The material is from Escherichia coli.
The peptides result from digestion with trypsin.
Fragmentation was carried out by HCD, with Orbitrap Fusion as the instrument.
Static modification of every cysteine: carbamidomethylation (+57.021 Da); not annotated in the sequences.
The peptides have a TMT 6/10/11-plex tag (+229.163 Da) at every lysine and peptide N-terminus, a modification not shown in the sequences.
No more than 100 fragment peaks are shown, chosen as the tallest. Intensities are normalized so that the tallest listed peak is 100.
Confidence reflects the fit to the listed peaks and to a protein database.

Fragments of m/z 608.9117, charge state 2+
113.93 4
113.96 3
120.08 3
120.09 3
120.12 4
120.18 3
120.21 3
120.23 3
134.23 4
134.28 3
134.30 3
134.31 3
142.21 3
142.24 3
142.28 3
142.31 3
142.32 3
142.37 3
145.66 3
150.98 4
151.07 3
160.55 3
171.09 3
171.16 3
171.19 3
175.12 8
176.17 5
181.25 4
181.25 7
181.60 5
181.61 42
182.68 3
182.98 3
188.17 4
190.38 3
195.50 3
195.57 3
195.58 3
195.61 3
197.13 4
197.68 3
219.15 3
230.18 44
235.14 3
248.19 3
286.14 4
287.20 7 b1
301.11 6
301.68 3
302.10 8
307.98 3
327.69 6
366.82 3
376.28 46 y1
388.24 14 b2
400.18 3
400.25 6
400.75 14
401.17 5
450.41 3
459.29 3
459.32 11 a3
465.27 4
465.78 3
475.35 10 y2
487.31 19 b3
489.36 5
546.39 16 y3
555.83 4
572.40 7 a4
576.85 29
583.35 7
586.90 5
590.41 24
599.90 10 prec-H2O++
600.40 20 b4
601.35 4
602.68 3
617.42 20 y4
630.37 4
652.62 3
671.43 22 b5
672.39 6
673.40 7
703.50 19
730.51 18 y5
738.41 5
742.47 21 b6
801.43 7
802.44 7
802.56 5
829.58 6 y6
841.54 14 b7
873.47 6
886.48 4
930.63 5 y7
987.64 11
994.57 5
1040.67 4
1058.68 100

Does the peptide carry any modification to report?
Negative.

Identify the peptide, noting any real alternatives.
GTVLAAVK, probability 0.99